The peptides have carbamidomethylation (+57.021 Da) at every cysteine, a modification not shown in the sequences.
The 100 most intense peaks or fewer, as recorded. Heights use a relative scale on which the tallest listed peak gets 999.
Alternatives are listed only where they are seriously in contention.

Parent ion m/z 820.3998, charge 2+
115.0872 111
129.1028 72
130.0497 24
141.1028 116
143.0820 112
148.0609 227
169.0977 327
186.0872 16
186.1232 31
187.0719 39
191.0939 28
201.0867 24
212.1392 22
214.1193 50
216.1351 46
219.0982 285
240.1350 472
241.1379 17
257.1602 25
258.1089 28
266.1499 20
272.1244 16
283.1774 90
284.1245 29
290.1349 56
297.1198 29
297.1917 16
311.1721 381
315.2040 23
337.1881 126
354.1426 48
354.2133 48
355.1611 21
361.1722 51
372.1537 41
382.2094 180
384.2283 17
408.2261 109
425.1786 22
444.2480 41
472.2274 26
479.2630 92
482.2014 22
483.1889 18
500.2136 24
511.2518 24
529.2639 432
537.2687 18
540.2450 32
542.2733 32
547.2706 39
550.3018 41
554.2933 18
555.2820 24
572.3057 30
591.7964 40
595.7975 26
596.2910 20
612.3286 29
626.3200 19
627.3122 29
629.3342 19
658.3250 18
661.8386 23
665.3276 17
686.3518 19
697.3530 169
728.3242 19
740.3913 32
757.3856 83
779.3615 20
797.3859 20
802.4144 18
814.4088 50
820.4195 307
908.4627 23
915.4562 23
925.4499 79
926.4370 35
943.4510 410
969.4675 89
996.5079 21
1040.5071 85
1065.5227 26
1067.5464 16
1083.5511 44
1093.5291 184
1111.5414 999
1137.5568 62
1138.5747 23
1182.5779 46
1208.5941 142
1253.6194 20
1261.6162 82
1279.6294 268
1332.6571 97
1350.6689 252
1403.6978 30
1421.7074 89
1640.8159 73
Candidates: {"SKVEQGGAGEPAPAAAAE": 0.99}
Chemical formula: C68H110N20O27
Theoretical neutral mass: 1638.7849 Da
Precursor mass error: +0.1 ppm
Intensity explained: 80%
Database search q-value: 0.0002
Taxon: Streptomyces rimosus
Order not shown by the fragments: S1-K2
Peak assignments:
1111.54	b12
240.14	APA internal
529.26	y6
943.45	b10
311.17	APAA internal
169.10	PA internal
219.10	y2
1279.63	b14
1350.67	b15
148.06	y1
1093.53	b12-H2O
382.21	PAAAA internal
697.35	y8
1208.59	b13
337.19	PAPA internal
141.10	PA-CO internal
143.08	AA internal
115.09	AA-CO internal
408.23	PAPAA internal
1332.66	b15-H2O
479.26	PAPAAA internal
1421.71	b16
1040.51	b11
757.39	b8
1261.62	b14-H2O
290.13	y3
361.17	y4
814.41	b9
214.12	AAA internal
216.14	b2
1083.55	a12
444.25	b4
372.15	EQGG internal
547.27	b12-H2O++
187.07	GE internal
572.31	b5
1403.70	b16-H2O
284.12	GEP internal
258.11	EQ internal
472.23	b10++
595.80	b13-H2O++
555.28	b5-NH3
201.09	y2-H2O
511.25	y6-H2O
130.05	y1-H2O
315.20	b3
915.46	a10
355.16	AGEP internal
266.15	PAP internal
596.29	b13-NH3++
797.39	b9-NH3
686.35	b7
554.29	b5-H2O
241.14	APA internal M+1
272.12	y3-H2O
297.19	b3-H2O
186.09	QG internal

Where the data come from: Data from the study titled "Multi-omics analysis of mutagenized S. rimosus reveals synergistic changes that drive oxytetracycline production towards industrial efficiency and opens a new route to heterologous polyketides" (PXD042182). Organism: Streptomyces rimosus subsp. rimosus. Experimental condition: material: cells. The peptides result from digestion with trypsin. Spectrometer: Q Exactive HF. These are deconvoluted peaks, so an ion of higher charge, the precursor included, can appear at its 1+ m/z.